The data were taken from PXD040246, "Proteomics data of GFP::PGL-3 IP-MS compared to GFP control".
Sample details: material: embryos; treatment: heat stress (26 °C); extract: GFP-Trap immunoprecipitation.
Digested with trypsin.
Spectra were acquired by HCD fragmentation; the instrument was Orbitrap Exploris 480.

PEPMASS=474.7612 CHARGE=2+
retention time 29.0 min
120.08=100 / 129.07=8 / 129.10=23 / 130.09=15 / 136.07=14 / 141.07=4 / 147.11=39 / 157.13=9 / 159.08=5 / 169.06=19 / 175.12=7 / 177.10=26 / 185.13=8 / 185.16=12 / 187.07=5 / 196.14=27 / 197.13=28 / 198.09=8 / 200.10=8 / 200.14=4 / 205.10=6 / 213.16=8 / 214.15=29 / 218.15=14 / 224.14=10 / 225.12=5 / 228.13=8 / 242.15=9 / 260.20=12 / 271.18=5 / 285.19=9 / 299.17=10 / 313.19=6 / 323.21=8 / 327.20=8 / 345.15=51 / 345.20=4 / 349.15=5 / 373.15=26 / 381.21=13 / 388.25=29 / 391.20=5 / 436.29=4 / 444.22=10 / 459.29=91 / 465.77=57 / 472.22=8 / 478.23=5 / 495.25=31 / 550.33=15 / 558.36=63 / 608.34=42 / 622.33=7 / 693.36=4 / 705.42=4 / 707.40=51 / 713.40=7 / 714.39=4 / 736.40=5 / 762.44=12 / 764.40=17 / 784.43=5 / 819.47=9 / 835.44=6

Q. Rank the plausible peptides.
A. EGGFVAGAIK
P(correct): 99%

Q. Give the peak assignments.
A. 120.08 [immonium F] | 129.07 [int. AG] | 129.10 [y1-H2O] | 130.09 [y1-NH3] | 147.11 [y1] | 157.13 [int. AI-CO] | 159.08 [a2] | 169.06 [b2-H2O] | 177.10 [int. GF-CO] | 185.13 [int. AI] | 187.07 [b2] | 200.10 [int. AGA] | 205.10 [int. GF] | 228.13 [int. VAG] | 242.15 [int. GAI] | 260.20 [y2] | 299.17 [int. VAGA] | 313.19 [int. AGAI] | 373.15 [b4-H2O] | 388.25 [y4] | 459.29 [y5] | 472.22 [b5-H2O] | 558.36 [y6] | 705.42 [y7] | 762.44 [y8] | 819.47 [y9]